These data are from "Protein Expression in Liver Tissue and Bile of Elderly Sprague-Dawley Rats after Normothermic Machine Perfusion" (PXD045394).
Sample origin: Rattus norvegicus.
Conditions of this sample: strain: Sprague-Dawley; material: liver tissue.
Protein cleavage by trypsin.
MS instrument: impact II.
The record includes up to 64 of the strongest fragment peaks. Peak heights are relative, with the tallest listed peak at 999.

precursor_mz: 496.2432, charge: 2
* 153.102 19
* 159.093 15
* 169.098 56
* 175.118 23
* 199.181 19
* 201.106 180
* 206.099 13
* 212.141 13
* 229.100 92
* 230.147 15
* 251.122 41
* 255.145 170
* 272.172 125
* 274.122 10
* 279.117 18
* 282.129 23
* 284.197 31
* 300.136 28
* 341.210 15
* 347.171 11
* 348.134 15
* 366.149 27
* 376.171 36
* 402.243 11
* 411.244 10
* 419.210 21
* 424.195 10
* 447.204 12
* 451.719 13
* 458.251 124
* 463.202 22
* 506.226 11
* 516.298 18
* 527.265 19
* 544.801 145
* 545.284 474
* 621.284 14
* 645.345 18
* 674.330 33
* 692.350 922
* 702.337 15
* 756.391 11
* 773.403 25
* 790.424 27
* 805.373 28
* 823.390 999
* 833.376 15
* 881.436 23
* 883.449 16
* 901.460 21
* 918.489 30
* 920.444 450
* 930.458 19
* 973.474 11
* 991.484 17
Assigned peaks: y1 +R (175.118); y2 +P (272.172); y3 +W (458.251); y4 +S (545.284); y5 +F (692.350); y6 +M (823.390); y7 +P (920.444); b2 +AP (169.098); b3 +M (300.136); b4 +F (447.204); y2-NH3 (255.145); y6-H2O (805.373); y7-H2O++ (451.719); b3-H2O (282.129); a4 (419.210); precursor (991.484); PM-CO internal (201.106); PM internal (229.100); MF-CO internal (251.122); MF internal (279.117); MFS-H2O internal (348.134); MFS internal (366.149); PMF internal (376.171); PMFS internal (463.202); immonium W (159.093)
Peptide call: APMFSWPR
Assignment confidence: 0.99
Modifications: none; Formula: C47H66N12O10S; Theoretical neutral mass: 990.4746 Da; Explained intensity: 86%; Organism: Rattus norvegicus